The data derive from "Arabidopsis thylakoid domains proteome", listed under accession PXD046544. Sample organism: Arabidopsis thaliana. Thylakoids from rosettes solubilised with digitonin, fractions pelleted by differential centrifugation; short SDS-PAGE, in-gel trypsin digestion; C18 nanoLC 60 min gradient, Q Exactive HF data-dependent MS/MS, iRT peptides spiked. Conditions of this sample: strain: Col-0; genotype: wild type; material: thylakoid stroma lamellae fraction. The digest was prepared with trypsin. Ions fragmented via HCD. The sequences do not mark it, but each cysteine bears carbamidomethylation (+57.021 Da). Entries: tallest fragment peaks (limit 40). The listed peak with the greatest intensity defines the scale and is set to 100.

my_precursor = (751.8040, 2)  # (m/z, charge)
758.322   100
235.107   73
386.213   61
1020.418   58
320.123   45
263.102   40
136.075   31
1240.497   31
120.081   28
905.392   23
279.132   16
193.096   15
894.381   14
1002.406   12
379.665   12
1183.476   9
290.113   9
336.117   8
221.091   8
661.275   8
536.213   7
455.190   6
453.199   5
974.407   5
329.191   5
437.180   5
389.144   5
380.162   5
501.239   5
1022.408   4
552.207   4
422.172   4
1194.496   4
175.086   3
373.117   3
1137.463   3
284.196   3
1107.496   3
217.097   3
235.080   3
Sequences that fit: {"DFGYS[+27.9949]FPCDGPGR": "90%"}
Intensity explained: 84% | Cleavages seen: 9 of 12 | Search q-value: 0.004 | Order taken from the database: D1-F2, P11-R13
Interpreted peaks:
mz,ion
120.08,imm. F
136.08,imm. Y
193.10,GY-CO internal
221.09,GY internal
235.11,a2
263.10,b2
320.12,b3
329.19,y3
336.12,GYS[+27.9949] internal
373.12,PCD internal
379.67,y7++
386.21,y4
453.20,y8++
501.24,y5
661.28,y6
758.32,y7
905.39,y8
1002.41,y9-H2O
1020.42,y9
1183.48,y10
1240.50,y11